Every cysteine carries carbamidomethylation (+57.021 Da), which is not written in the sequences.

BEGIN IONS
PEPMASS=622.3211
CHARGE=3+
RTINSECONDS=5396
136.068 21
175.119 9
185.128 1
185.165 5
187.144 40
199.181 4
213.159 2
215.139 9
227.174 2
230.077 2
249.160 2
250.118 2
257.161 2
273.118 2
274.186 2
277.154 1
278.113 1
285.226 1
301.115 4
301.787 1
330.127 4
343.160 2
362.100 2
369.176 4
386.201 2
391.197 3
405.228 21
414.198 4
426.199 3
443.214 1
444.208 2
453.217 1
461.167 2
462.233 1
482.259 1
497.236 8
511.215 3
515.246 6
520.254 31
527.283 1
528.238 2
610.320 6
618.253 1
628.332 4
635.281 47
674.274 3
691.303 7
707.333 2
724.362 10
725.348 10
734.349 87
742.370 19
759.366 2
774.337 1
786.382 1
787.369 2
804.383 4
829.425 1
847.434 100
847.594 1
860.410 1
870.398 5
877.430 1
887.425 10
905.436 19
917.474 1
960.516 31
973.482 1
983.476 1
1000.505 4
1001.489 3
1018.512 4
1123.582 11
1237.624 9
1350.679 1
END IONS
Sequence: TLGGDALNYLIVDDMVR (99%)
Formula: C81H133N21O27S
Calculated mass: 1863.9400 Da
Precursor error: +0.8 ppm
Matched intensity: 88%
Bonds covered: 13 of 16
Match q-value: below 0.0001
Protein: Uncharacterized protein (SMACR_08187, A0A8S8ZLK3)
Organism: Sordaria macrospora
Measured neutral mass: 1863.941 Da
Fragment matches: 175.119 is y1; 274.186 is y2; 405.228 is y3; 520.254 is y4; 635.281 is y5; 734.349 is y6; 847.434 is y7; 960.516 is y8; 1123.582 is y9; 1237.624 is y10; 215.139 is b2; 444.208 is b5; 515.246 is b6; 628.332 is b7; 742.370 is b8; 905.436 is b9; 1018.512 is b10; 257.161 is y2-NH3; 618.253 is y5-NH3; 829.425 is y7-H2O; 426.199 is b5-H2O; 497.236 is b6-H2O; 610.320 is b7-H2O; 724.362 is b8-H2O; 725.348 is b8-NH3; 887.425 is b9-H2O; 1000.505 is b10-H2O; 1001.489 is b10-NH3; 187.144 is a2; 185.128 is internal AL; 185.165 is internal IV-CO; 199.181 is internal LI-CO; 213.159 is internal IV; 227.174 is internal LI; 230.077 is internal GGD; 249.160 is internal YL-CO; 250.118 is internal NY-CO; 277.154 is internal YL; 278.113 is internal NY; 301.115 is internal GGDA; 330.127 is internal VDD; 343.160 is internal LGGD; 362.100 is internal DDM; 391.197 is internal LNY; 414.198 is internal DALN; 443.214 is internal IVDD; 461.167 is internal VDDM; 462.233 is internal ALNY

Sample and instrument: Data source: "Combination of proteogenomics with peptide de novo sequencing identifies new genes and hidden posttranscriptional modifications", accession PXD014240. The sample is from Sordaria macrospora. The sample: strain: R19027 (wild type); genotype: wild type; genome: PRJNA391581; material: mycelium; time: 7 days; medium: BMM liquid medium; method: trypsin digestion, pH 8. Protease used: trypsin.